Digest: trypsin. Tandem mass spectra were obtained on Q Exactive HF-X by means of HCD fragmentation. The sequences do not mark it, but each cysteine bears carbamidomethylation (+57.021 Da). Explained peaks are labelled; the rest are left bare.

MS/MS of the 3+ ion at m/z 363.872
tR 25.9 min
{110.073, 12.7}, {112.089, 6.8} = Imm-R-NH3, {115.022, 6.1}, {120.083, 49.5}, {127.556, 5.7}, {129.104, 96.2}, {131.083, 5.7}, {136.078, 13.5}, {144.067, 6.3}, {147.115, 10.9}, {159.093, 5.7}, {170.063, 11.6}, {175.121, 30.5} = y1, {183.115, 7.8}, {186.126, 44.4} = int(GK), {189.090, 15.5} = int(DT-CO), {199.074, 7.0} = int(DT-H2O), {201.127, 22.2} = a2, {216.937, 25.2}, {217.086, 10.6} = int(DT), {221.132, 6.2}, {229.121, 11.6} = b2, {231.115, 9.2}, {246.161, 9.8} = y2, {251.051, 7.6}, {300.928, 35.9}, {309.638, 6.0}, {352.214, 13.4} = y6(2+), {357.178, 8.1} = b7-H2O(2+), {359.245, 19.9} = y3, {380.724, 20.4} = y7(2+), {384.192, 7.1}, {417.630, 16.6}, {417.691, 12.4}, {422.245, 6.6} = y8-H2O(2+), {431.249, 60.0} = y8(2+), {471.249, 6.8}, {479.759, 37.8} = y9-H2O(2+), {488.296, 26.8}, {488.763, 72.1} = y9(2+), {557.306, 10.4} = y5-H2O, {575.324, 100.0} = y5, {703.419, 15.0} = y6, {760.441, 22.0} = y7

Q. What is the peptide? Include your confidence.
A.
#1 IDTGKSEIAR (99%)

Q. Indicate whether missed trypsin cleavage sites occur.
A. Yes; the enzyme missed 1, after K5.